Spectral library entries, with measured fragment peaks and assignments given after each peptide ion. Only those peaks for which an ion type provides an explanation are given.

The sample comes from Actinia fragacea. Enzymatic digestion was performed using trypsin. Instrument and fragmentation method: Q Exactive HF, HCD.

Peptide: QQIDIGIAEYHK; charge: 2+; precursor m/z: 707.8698
101.071   21 [a1]
110.072   33 [immonium H]
129.103   9 [y1-H2O]
136.076   12 [immonium Y]
143.118   8 [internal-IG-CO]
147.113   14 [y1]
171.113   7 [internal-IG]
201.124   15 [internal-ID-CO]
229.119   14 [internal-ID]
239.114   40 [b2-H2O]
240.098   73 [b2-NH3]
257.125   31 [b2]
266.161   21 [y2-H2O]
284.172   47 [y2]
301.130   10 [internal-YH]
352.199   10 [b3-H2O]
353.182   25 [b3-NH3]
357.177   5 [internal-QID]
370.209   5 [b3]
399.224   7 [internal-IDIG]
447.235   28 [y3]
465.755   5 [y8^2]
467.225   27 [b4-H2O]
468.208   44 [b4-NH3]
485.235   5 [b4]
501.210   4 [internal-AEYH]
576.278   15 [y4]
580.310   7 [b5-H2O]
581.293   5 [b5-NH3]
634.819   9 [b11^2]
637.331   6 [b6-H2O]
638.316   7 [b6-NH3]
647.314   38 [y5]
698.864   53 [prec-H2O^2]
750.418   6 [b7-H2O]
760.398   13 [y6]
799.406   8 [y7-H2O]
817.420   100 [y7]
930.502   35 [y8]
950.495   18 [b9-H2O]
1027.518   5 [y9-H2O]
1045.531   52 [y9]
1113.556   16 [b10-H2O]
1158.613   44 [y10]
Estimated confidence: very high, 99%

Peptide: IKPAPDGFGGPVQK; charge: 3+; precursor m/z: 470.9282
101.071   7 [immonium Q]
120.080   100 [immonium F]
129.102   71 [y1-H2O]
130.086   11 [y1-NH3]
147.112   19 [y1]
212.102   5 [internal-GGP]
236.149   8 [y4^2]
257.159   5 [y2-H2O]
258.144   13 [y2-NH3]
275.170   6 [y2]
311.170   5 [internal-GGPV]
325.185   10 [internal-PVQ]
501.253   5 [y10^2]
528.311   7 [y5]
585.330   36 [y6]
679.375   5 [b7]
904.450   5 [y9]
1001.498   7 [y10]
Estimated confidence: very high, 99%

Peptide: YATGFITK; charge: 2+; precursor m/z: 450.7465
120.081   16 [immonium F]
129.103   15 [y1-H2O]
130.087   6 [y1-NH3]
131.082   2 [internal-TG-CO]
136.076   100 [immonium Y]
147.113   12 [y1]
159.077   3 [internal-TG]
173.092   2 [internal-AT]
187.144   2 [internal-IT-CO]
197.129   4 [internal-IT-H2O]
207.113   49 [a2]
215.140   5 [internal-IT]
230.150   4 [y2-H2O]
235.108   12 [b2]
248.161   16 [y2]
306.145   12 [internal-TGF]
360.208   2 [y7-H2O^2]
361.245   7 [y3]
377.182   4 [internal-ATGF]
419.230   3 [internal-TGFI]
508.314   3 [y4]
565.334   7 [y5]
666.383   21 [y6]
719.408   6 [y7-H2O]
737.418   14 [y7]
Estimated confidence: very high, 99%

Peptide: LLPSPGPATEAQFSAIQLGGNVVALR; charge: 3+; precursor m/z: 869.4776
101.071   6 [immonium Q]
120.080   19 [immonium F]
157.133   3 [internal-AI-CO]
175.118   14 [y1]
185.091   14 [internal-PS]
185.128   5 [internal-AI]
199.179   10 [a2]
214.154   3 [internal-IQ-CO]
227.174   11 [b2]
242.149   11 [internal-IQ]
288.202   6 [y2]
313.185   3 [internal-AIQ]
339.165   3 [internal-PSPG]
359.238   15 [y3]
411.258   11 [b4]
458.307   12 [y4]
507.254   6 [internal-PSPGPA]
557.374   4 [y5]
671.418   5 [y6]
728.437   22 [y7]
733.419   3 [b8]
768.435   3 [y8-NH3]
785.458   100 [y8]
898.542   45 [y9]
963.512   3 [b10]
1009.575   9 [y10-NH3]
1026.599   42 [y10]
1034.544   4 [b11]
1139.683   10 [y11]
1162.604   13 [b12]
1210.722   4 [y12]
1297.751   4 [y13]
1309.675   3 [b13]
1449.734   4 [b15-H2O]
1467.737   10 [b15]
1580.828   3 [b16]
Estimated confidence: very high, 99%